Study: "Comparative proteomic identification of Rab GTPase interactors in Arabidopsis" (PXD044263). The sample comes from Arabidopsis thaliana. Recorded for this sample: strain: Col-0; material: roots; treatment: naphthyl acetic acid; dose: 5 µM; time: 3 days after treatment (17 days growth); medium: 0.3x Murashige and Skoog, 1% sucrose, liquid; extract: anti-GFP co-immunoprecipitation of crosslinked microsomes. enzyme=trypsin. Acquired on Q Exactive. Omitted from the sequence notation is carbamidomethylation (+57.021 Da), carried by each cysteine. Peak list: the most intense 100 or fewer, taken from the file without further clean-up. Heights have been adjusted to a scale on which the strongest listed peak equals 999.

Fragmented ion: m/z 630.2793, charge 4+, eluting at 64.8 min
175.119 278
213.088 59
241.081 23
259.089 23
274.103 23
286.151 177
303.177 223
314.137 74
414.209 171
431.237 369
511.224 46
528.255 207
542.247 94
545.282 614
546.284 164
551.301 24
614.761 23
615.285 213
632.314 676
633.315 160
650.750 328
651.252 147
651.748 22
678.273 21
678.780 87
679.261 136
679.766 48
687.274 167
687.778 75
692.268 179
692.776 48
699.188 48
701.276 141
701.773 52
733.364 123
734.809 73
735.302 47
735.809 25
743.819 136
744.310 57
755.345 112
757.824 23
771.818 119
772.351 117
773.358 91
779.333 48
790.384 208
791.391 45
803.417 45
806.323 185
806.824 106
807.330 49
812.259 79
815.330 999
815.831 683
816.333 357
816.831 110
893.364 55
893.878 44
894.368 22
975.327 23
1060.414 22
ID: SGEEEELYLPDTIDVGTSNQQR with a potassium ion in place of a proton (+37.956 Da) (unlocalised), probability 90%
Species: Arabidopsis thaliana
Neutral mass: 2517.088 Da
Fragment assignments:
| m/z | ion |
|---|---|
| 175.119 | y1 |
| 213.088 | internal-PD |
| 274.103 | b3 |
| 286.151 | y2-NH3 |
| 303.177 | y2 |
| 314.137 | internal-PDT |
| 414.209 | y3-NH3 |
| 431.237 | y3 |
| 528.255 | y4-NH3 |
| 542.247 | internal-PDTID |
| 545.282 | y4 |
| 546.284 | y4 isotope |
| 615.285 | y5-NH3 |
| 632.314 | y5 |
| 633.315 | y5 isotope |
| 699.188 | b6 |
| 733.364 | y6 |
| 790.384 | y7 |
| 791.391 | y7 isotope |
| 812.259 | b7 |
| 975.327 | b8 |